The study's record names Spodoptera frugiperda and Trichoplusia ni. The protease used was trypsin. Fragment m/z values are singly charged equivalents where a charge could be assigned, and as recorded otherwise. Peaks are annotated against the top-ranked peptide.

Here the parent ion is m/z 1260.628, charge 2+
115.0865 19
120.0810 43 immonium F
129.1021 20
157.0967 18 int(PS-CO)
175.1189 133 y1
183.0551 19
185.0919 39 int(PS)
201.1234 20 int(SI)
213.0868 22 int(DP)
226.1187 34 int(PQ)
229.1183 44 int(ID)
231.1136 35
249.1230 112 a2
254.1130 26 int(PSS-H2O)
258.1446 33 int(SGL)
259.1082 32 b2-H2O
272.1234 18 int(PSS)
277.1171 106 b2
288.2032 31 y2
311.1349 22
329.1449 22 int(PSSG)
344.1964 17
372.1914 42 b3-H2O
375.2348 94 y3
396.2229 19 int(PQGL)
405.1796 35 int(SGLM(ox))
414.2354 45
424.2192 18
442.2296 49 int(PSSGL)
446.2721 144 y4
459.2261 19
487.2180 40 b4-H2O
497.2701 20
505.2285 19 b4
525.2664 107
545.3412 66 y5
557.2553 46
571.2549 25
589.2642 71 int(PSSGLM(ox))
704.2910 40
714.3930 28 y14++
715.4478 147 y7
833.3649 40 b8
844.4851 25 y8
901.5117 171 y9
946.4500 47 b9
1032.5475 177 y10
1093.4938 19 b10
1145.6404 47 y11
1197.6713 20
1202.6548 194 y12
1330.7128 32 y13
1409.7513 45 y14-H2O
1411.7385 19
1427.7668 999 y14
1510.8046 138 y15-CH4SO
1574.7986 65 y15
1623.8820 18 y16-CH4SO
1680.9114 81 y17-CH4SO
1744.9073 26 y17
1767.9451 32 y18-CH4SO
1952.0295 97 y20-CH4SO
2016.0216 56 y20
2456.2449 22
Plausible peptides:
#1 EFIDPSSGLM(ox)PQGLMGEGLVASIR [confident]
Bond coverage: 18 of 23